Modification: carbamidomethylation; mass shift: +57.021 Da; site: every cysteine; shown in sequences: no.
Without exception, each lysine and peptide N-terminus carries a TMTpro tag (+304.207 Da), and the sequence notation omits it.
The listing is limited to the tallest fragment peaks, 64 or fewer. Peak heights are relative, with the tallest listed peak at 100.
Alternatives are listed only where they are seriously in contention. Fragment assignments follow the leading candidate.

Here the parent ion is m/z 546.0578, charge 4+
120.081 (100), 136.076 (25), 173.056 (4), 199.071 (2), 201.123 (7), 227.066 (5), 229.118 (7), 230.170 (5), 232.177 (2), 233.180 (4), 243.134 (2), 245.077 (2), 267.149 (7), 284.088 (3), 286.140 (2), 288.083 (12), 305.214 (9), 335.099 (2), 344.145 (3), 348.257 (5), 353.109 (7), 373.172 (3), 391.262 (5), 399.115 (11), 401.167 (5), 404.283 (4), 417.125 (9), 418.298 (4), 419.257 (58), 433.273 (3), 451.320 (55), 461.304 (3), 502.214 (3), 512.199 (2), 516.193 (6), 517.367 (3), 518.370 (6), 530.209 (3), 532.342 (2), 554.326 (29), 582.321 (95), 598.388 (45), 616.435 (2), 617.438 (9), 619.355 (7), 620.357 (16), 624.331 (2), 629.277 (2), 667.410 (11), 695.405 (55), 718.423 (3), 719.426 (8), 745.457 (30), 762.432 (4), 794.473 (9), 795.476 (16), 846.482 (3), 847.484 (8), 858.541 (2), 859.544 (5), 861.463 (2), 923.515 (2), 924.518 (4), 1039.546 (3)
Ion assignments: y1 451.320, y2 598.388, y3 745.457, y4 858.541, b1 419.257, b2 582.321, b3 695.405, b4 794.473, b5 923.515, a1 391.262, a2 554.326, a3 667.410, int(DG) 173.056, int(VE-CO) 201.123, int(ED-H2O) 227.066, int(VE) 229.118, int(ED) 245.077, int(GDI) 286.140, int(DGD) 288.083, int(VED) 344.145, int(VEDG) 401.167, int(EDGD) 417.125, immonium F 120.081, immonium Y 136.076, whole tag 305.214
Rank 1: NYIVEDGDIIFFK (prob. 0.99)
Chemical formula: C91[13C]14H159N17[15N]4O28 | Monoisotopic mass: 2180.2015 Da | Error: +0.3 ppm | Matched intensity: 76% | Backbone bonds with an ion: 9 of 12 | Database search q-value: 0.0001 | From protein: Obg-like ATPase 1 (Ola1, A0JPJ7) | Protein positions: 374-386 | Species: Rattus norvegicus | Measured neutral mass: 2180.202 Da | Residues the ladder does not order: D6-I9

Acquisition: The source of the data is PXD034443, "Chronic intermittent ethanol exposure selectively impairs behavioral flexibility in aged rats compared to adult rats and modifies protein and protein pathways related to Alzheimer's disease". Sample organism: Rattus norvegicus. Recorded for this sample: material: hippocampus; time: aged (70 weeks old at start); tmt mix: ethanol gavage and water gavage rats; fraction: 3. The proteins were cleaved with trypsin. The mass spectrometer used for acquisition was Q Exactive HF.